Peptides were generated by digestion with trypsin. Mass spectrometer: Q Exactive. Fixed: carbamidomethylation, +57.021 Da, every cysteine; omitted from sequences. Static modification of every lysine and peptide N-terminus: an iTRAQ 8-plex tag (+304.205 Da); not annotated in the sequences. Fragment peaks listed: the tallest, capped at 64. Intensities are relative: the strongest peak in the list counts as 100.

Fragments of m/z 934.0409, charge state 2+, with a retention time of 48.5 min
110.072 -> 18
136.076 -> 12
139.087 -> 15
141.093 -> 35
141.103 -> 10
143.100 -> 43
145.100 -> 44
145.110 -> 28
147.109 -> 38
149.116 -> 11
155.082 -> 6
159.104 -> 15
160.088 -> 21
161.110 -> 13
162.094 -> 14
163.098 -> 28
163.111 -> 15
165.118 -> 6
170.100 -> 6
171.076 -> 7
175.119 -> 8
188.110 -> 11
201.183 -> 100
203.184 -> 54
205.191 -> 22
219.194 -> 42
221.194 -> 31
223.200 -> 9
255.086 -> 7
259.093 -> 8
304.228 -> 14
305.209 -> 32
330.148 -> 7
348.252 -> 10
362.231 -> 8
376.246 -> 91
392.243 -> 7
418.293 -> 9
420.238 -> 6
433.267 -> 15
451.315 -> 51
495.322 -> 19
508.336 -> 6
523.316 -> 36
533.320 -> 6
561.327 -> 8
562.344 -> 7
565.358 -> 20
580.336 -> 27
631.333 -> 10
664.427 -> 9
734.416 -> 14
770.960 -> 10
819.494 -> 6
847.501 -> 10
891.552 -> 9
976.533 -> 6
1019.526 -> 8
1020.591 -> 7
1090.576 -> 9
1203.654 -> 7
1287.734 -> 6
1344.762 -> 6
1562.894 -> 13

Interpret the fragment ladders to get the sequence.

The 2+ precursor at m/z 934.0409 corresponds to a neutral mass of 1866.067 Da.

y ions read from the C-terminal end; the starting point is water plus a proton (19.018):
y1 451.315: +432.297 = K(+304.21)
y2 565.358: +114.043 = N
y3 664.427: +99.069 = V
y ion 891.552: +227.125 = a gap that fits A + R, or L/I + N, or Q + V (order open)
y ion 1020.591: +129.039 = E
y ion 1287.734: +267.143 = an unread stretch
y ion 1344.762: +57.028 = G
The last y ion falls 522.31 short of MH+, which corresponds to a gap that fits A + F, after taking off the terminal +304.21 (order open)

b series, read from the N-terminus, starting from a proton (1.007):
b1 376.246: +375.239 = A with the terminal +304.21
b2 523.316: +147.070 = F
b3 580.336: +57.020 = G
b5 734.416: +154.080 = a gap that fits G + P (order open)
b6 847.501: +113.085 = L/I
b7 976.533: +129.032 = E
b ion 1090.576: +114.043 = a mass that would fit N, or G + G
b ion 1203.654: +113.078 = L/I
MH+ - H2O - last b ion: 645.41 = an unread stretch

So far the sequence reads AFG[154.080 Da]LE[114.043 Da]LVNK, with masses in place of the unread parts. L = Leu or Ile.

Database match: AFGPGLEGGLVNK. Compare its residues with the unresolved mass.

154.080 = PG (calculated 154.074)
114.043 = GG (calculated 114.043)
Total: 1866.082 Da calculated, 1866.067 Da from the precursor.

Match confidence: 99%
Explained peaks: 305.209 (intact tag), 348.252 (a1), 376.246 (b1), 451.315 (y1), 495.322 (a2), 523.316 (b2), 565.358 (y2), 580.336 (b3), 664.427 (y3), 734.416 (b5), 819.494 (a6), 847.501 (b6), 891.552 (y6), 976.533 (b7), 1020.591 (y7), 1090.576 (b9), 1203.654 (b10), 1287.734 (y10), 1344.762 (y11)